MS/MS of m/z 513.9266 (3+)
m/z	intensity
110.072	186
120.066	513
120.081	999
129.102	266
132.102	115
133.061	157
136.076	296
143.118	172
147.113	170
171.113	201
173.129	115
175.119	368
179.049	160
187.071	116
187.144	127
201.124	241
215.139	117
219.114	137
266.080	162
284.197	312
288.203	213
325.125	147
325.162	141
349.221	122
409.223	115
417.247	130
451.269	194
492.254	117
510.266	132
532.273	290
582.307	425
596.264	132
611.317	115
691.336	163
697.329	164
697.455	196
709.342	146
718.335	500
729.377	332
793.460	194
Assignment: N[Deamidated]ELHTLLGEDELR
ID confidence: 95%
Not ruled out: nothing close
Chemical formula: C65H106N18O25 | Calculated monoisotopic mass: 1538.7577 Da | Mass error: +0.2 ppm | Explained intensity: 26% | Cleavages seen: 6 of 12 | Protein match: ADP-ribosylation factor (P26991) | Species: Giardia intestinalis | Residues whose order the peaks leave open: N1-T5, G8-E9
Fragment annotation: y1 (175.119); y2 (288.203); y3 (417.247); y4 (532.273); y6 (718.335); b5 (596.264); b6-H2O (691.336); int(LLG) (284.197); immonium H (110.072)

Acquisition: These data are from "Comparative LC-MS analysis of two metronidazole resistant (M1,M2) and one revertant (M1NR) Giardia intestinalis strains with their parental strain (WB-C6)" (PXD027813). The sample material stems from Giardia lamblia ATCC 50803. Sample details: material: trophozoite cells; medium: TYI-S-33; strain: WB-C6; genotype: parental, metronidazole sensitive. Digested with trypsin. Run on Q Exactive Plus, fragmented with HCD.